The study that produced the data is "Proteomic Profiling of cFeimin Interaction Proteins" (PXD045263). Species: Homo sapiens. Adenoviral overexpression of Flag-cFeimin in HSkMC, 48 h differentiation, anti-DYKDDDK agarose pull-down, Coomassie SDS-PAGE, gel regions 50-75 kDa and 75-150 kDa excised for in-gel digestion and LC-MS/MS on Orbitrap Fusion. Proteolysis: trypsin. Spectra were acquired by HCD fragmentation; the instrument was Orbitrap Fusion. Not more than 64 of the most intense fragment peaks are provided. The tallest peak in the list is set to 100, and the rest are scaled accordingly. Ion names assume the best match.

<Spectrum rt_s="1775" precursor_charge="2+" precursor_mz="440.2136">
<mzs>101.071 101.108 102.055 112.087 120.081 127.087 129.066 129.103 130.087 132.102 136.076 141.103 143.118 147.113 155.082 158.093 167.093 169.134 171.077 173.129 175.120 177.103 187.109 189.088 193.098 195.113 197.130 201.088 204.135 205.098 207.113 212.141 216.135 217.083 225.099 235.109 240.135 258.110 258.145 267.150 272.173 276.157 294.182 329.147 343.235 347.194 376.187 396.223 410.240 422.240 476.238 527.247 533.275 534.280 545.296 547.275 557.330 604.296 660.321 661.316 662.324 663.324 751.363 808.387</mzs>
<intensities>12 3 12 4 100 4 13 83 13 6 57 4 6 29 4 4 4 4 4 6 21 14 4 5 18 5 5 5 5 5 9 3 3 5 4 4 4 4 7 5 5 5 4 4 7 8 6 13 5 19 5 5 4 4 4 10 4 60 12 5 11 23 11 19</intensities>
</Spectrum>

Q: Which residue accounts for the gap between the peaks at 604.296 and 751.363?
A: Gap 147.067: phenylalanine (F), residue mass 147.068.

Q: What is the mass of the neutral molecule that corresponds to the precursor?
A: By the relation M = (m/z − 1.00728) × 2, M is 878.413 Da.

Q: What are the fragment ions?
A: y1 (147.113), y2 (276.157), y3 (347.194), y4 (476.238), y5 (547.275), y6 (604.296), y7 (751.363), y7 2+ (376.187), y8 (808.387), b2 (129.066), y1-H2O (129.103), y1-NH3 (130.087), y2-H2O (258.145), a2 (101.071), int. GAE (258.110), int. GAEA (329.147), immonium K (101.108), immonium E (102.055), immonium F (120.081)

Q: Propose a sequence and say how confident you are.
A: AGFGAEAEK
Confidence: 0.99

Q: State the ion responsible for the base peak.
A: For m/z 120.081, the assignment is immonium F: the immonium ion of phenylalanine.

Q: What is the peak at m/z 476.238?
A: Ion: y4. m/z: 476.238. Corresponds to the last 4 residues (EAEK), charge 1+.

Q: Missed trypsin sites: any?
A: No missed sites.

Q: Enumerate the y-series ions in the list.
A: y1, y2, y3, y4, y5, y6, y7 and y8.